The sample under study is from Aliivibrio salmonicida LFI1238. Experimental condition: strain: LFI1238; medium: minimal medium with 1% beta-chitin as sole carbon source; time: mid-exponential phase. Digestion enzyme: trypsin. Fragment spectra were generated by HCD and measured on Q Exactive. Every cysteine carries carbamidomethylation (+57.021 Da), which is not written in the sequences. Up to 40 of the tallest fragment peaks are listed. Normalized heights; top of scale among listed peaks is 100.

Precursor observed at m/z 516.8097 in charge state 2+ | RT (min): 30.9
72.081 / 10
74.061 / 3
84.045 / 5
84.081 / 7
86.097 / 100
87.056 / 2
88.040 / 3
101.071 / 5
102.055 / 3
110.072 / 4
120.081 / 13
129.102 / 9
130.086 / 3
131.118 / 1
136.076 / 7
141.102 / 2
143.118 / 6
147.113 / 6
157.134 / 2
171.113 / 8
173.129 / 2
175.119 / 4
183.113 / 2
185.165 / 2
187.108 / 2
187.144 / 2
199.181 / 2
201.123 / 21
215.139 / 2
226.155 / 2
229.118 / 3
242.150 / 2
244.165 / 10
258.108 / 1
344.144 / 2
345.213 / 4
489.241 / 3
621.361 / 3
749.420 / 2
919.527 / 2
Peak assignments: 86.097 [immonium L/I]; 244.165 [y2]; 129.102 [y1-H2O]; 171.113 [b2]; 84.081 [immonium K-NH3]; 136.076 [immonium Y]; 147.113 [y1]; 143.118 [a2]; 101.071 [immonium Q]; 84.045 [immonium Q-NH3]; 345.213 [y3]; 130.086 [y1-NH3]; 74.061 [immonium T]; 621.361 [y5]; 242.150 [internal-LQ]; 215.139 [internal-LT]; 749.420 [y6]; 187.144 [internal-LT-CO]; 226.155 [y2-H2O]; 919.527 [y8]
Best match: IGLQYLTPK [near certain]
Mods: none
Theoretical neutral mass: 1031.6015 Da
Precursor error: +3.2 ppm
Share of listed intensity explained: 69%
Bonds covered: 7 of 8
From protein: Phosphatidylserine decarboxylase proenzyme (psd, B6EMR5)
Location: 7-15
Taxon: Aliivibrio salmonicida
Order not fixed by the main ion series: Y5-L6